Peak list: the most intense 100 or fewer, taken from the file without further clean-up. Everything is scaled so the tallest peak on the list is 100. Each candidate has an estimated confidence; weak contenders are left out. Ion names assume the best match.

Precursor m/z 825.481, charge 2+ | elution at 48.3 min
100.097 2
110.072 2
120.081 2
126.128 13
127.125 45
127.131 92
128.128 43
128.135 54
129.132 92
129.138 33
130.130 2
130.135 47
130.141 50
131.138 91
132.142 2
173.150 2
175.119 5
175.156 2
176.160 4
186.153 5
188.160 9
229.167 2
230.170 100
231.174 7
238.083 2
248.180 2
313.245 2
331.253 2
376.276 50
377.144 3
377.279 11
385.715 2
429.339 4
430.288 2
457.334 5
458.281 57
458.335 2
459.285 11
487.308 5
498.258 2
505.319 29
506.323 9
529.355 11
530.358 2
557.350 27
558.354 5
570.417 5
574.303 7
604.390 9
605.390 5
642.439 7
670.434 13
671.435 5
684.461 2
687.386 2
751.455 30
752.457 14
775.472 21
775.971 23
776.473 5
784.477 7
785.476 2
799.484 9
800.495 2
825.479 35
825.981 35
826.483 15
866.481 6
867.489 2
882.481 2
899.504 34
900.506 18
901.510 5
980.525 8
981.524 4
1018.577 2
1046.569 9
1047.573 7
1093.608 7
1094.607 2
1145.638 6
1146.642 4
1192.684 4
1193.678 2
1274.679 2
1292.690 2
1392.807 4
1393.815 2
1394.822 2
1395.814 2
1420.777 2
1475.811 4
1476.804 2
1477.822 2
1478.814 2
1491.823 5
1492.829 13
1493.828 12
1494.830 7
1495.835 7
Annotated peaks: 376.276 is y1, 505.319 is y2, 604.390 is y3, 751.455 is y4, 866.481 is y5, 980.525 is y6, 1093.608 is y7, 1192.684 is y8, 458.281 is b1, 557.350 is b2, 670.434 is b3, 784.477 is b4, 899.504 is b5, 1046.569 is b6, 1145.638 is b7, 1274.679 is b8, 487.308 is y2-H2O, 882.481 is b5-NH3, 430.288 is a1, 529.355 is a2, 642.439 is a3, 1018.577 is a6, 825.479 is parent^2, 377.144 is internal NDF, 120.081 is F immonium, 230.170 is intact tag, 126.128 is reporter, 127.125 is reporter, 127.131 is reporter, 128.128 is reporter, 128.135 is reporter, 129.132 is reporter, 129.138 is reporter, 130.130 is reporter, 130.135 is reporter, 130.141 is reporter, 131.138 is reporter, 132.142 is reporter+i, 231.174 is intact tag+i, 377.279 is y1+i, 459.285 is b1+i, 506.323 is y2+i, 530.358 is a2+i, 558.354 is b2+i, 605.390 is y3+i, 671.435 is b3+i, 752.457 is y4+i, 785.476 is b4+i, 825.981 is parent^2+i, 826.483 is parent^2+2i, 867.489 is y5+i, 900.506 is b5+i, 901.510 is b5+2i, 981.524 is y6+i, 1047.573 is b6+i, 1094.607 is y7+i, 1146.642 is b7+i, 1193.678 is y8+i
Best match: [+229.1629]-K[+100.0160]VINDFVEK[+229.1629] - 90%
Modified residues: a TMT 6/10/11-plex tag on the N-terminus, succinylation on K1 and a TMT 6/10/11-plex tag on K9 | Monoisotopic mass: 1648.9442 Da | Bond coverage: 8 of 8 | Neutral mass: 1648.947 Da | Order not shown by the fragments: none

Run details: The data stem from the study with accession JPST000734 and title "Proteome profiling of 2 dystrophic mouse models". In terms of species, the sample is from Mus musculus. Protease used: trypsin. Instrument: Q Exactive, HCD.